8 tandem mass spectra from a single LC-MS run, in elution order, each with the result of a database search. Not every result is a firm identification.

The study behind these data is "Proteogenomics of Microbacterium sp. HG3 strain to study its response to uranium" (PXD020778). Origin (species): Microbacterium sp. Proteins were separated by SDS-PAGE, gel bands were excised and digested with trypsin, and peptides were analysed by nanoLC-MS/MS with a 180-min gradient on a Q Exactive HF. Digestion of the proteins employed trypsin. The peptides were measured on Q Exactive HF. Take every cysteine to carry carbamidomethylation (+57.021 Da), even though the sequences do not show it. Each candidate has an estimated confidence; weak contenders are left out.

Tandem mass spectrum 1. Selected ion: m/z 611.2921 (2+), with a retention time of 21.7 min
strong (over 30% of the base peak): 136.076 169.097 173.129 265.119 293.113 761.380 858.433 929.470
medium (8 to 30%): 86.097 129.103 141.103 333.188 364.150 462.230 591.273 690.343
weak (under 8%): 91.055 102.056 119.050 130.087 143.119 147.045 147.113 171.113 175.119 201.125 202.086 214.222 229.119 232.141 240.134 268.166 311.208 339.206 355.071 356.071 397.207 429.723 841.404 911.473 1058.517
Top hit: YEAPAVEETRG
Confidence: almost certain
Neutral mass: 1220.570 Da
Interpreted peaks: 102.056: immonium E, 136.076: immonium Y, 141.103: AP-CO internal, 143.119: AV-CO internal, 169.097: AP internal, 171.113: AV internal, 201.125: VE-CO internal, 229.119: VE internal, 232.141: y2, 240.134: APA internal, 265.119: a2, 268.166: PAV internal, 293.113: b2, 333.188: y3, 339.206: APAV internal, 364.150: b3, 397.207: PAVE internal, 429.723: y8++, 462.230: y4, 591.273: y5, 690.343: y6, 761.380: y7, 841.404: y8-NH3, 858.433: y8, 929.470: y9, 1058.517: y10

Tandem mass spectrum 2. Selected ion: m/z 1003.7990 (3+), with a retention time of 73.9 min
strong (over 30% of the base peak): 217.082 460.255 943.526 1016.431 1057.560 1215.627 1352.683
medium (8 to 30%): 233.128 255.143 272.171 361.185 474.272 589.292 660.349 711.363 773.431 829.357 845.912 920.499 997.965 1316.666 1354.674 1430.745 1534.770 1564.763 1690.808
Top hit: SESPGTADRDGERSPDFFDQLIETSPR
Confidence: highly likely
Neutral mass: 3008.375 Da
Interpreted peaks: 217.082: b2, 255.143: y2-NH3, 272.171: y2, 460.255: y4, 589.292: y5, 829.357: b16++, 943.526: y8, 1016.431: b10, 1352.683: y11, 1564.763: y13

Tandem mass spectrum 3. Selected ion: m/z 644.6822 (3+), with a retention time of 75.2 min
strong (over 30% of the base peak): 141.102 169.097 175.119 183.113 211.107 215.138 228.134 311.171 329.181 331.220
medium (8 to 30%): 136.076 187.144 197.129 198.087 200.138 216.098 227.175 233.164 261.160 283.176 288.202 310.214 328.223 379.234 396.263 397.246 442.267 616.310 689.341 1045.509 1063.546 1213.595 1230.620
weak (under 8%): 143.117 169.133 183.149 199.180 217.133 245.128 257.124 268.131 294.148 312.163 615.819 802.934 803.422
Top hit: LNTLLFPAPSAEFAERR
Confidence: highly likely
Neutral mass: 1931.025 Da
Interpreted peaks: 141.102: PA-CO internal, 169.097: PA internal, 175.119: y1, 187.144: TL-CO internal, 197.129: TL-H2O internal, 198.087: NT-H2O internal, 199.180: LL-CO internal, 200.138: a2, 211.107: b2-NH3, 215.138: TL internal, 216.098: NT internal, 217.133: FP-CO internal, 227.175: LL internal, 228.134: b2, 233.164: LF-CO internal, 245.128: FP internal, 261.160: LF internal, 310.214: TLL-H2O internal, 311.171: b3-H2O, 328.223: TLL internal, 329.181: b3, 331.220: y2, 442.267: b4, 615.819: y11++, 689.341: y12++, 1045.509: y9-NH3, 1213.595: y11-NH3, 1230.620: y11

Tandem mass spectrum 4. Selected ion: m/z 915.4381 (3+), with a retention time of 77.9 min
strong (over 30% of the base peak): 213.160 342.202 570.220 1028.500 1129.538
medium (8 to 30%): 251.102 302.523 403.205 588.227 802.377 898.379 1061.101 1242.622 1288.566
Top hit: VIELQPNEYADAIYNLHQDDNNR
Confidence: about even
Neutral mass: 2743.292 Da
Interpreted peaks: 213.160: b2, 342.202: b3, 403.205: y3, 898.379: y7, 1288.566: y10

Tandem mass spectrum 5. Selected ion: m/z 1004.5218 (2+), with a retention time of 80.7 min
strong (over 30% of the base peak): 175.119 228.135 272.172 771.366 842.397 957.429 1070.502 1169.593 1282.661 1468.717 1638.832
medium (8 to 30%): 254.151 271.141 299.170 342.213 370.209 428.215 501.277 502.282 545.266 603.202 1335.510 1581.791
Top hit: GAVAAGLDAIVIDAPEGSEPR
Confidence: almost certain
Neutral mass: 2007.029 Da
Interpreted peaks: 175.119: y1, 228.135: b3, 272.172: y2, 299.170: b4, 342.213: a5, 370.209: b5, 545.266: y5, 771.366: y7, 842.397: y8, 957.429: y9, 1070.502: y10, 1169.593: y11, 1282.661: y12, 1468.717: y14, 1581.791: y15, 1638.832: y16

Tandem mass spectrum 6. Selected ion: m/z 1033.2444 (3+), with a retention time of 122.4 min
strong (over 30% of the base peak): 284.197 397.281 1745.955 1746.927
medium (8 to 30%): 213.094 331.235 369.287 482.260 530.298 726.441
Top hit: LGLLISEIAQQSVPVGSLDVTLFRDDLAK
Confidence: about even
Neutral mass: 3096.711 Da
Interpreted peaks: 284.197: b3, 331.235: y3, 369.287: a4, 397.281: b4, 726.441: b7, 1745.955: y16

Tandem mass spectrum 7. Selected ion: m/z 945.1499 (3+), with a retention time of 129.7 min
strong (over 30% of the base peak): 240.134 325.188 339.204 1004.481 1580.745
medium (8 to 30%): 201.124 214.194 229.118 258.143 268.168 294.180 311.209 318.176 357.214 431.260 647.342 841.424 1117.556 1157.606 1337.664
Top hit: GLSVVVDLVEELGADGYLYGHTDINGK
Confidence: highly likely
Neutral mass: 2832.428 Da
Interpreted peaks: 201.124: LS internal, 229.118: DL internal, 240.134: b3-H2O, 258.143: b3, 318.176: y3, 339.204: b4-H2O, 357.214: b4, 431.260: y4, 647.342: y6, 841.424: y8, 1004.481: y9, 1117.556: y10, 1337.664: y12, 1580.745: y15

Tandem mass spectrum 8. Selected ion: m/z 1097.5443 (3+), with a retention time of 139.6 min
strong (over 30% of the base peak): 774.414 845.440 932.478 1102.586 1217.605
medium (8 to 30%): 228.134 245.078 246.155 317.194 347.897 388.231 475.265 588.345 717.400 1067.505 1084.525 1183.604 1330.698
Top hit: NLLNDTNDLAVVFDTADELDGLSAGELSAAAR
Confidence: highly likely
Neutral mass: 3289.611 Da
Interpreted peaks: 228.134: b2, 245.078: DE internal, 246.155: y2, 317.194: y3, 388.231: y4, 475.265: y5, 588.345: y6, 717.400: y7, 774.414: y8, 845.440: y9, 932.478: y10, 1067.505: b10-NH3, 1084.525: b10, 1102.586: y12, 1183.604: b11, 1217.605: y13, 1330.698: y14